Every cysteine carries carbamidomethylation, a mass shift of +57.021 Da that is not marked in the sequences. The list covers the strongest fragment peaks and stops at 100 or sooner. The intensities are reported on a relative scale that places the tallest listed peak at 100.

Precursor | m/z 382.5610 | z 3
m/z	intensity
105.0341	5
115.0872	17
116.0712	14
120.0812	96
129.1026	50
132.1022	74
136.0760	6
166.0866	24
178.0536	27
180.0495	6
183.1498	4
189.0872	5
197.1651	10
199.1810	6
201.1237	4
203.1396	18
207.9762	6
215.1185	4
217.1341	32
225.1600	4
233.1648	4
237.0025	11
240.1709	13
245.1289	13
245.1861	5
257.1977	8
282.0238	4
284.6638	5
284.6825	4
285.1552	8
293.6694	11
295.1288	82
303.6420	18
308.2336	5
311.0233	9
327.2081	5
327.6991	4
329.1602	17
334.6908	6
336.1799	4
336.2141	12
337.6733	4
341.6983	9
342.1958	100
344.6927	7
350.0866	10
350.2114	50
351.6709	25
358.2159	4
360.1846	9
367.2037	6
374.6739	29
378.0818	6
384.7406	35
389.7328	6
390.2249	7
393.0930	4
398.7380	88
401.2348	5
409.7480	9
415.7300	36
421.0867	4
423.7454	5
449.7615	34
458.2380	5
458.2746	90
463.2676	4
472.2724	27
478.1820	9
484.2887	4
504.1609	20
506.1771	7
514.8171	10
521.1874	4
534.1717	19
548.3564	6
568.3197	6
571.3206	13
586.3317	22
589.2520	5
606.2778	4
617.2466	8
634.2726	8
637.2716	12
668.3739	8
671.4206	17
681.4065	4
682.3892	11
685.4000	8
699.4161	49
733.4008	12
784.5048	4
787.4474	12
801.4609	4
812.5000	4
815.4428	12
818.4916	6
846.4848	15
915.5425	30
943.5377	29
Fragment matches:
203.1396	y2
350.2114	y3
586.3317	b5
293.6694	b5++
699.4161	b6
398.7380	b7++
943.5377	b8
472.2724	b8++
568.3197	b5-H2O
284.6638	b5-H2O++
285.1552	b5-NH3++
681.4065	b6-H2O
682.3892	b6-NH3
341.6983	b6-NH3++
389.7328	b7-H2O++
390.2249	b7-NH3++
463.2676	b8-H2O++
671.4206	a6
915.5425	a8
358.2159	int. LPF
458.2380	int. SVRD
484.2887	int. VRDL
120.0812	imm F
First choice: KSVRDLPFLA
Confidence in the match: fairly confident, 90%
Other candidates: n/a
Modified residues: none | Molecular formula: C53H88N14O14 | Theoretical neutral mass: 1144.6604 Da | Share of listed intensity explained: 31% | Bonds covered: 4 of 9 | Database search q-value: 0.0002 | Neutral mass: 1144.661 Da | Order not shown by the fragments: K1-D5, L9-A10

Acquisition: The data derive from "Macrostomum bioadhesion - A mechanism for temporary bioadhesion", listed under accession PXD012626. The sample was sourced from Macrostomum lignano. Recorded for this sample: strain: DV1; material: tail tissue; extract: deglycosylated. Protease used: Lys-N. Acquired on Q Exactive with HCD.